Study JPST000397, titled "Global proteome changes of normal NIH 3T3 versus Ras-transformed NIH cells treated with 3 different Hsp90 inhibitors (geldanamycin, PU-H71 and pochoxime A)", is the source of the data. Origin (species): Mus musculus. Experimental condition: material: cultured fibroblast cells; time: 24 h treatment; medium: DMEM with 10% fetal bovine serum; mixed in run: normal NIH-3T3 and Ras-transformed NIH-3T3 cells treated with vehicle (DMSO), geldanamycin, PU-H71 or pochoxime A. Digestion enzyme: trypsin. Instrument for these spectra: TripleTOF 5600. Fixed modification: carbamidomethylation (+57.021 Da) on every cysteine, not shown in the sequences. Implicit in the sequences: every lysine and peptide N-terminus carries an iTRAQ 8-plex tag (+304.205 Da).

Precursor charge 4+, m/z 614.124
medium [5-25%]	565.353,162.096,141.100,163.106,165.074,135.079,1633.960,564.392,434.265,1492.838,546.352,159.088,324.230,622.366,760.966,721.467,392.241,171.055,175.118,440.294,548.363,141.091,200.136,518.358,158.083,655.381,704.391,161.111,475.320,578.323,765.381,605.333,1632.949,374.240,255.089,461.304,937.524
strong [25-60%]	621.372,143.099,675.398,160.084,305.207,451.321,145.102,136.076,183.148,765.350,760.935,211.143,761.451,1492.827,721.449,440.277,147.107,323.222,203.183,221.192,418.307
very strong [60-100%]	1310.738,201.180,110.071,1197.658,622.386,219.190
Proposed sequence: SEEDKIPLLVVGNK
ID confidence: very strong, 99%
Other contenders: none
Mods: only the fixed ones; Share of listed intensity explained: 25%; Bonds covered: 11 of 13; Protein: Ras-related protein Ral-B (Ralb, Q9JIW9); Measured neutral mass: 2452.467 Da; Order not fixed by the main ion series: E2-D4
Matched peaks:
451.321 y1
565.353 y2
622.386 y3
721.449 y4
392.241 b1
765.350 b4
1197.658 b5
1310.738 b6
704.391 b7^2+
760.935 b8^2+
1633.960 b9
324.230 internal IPL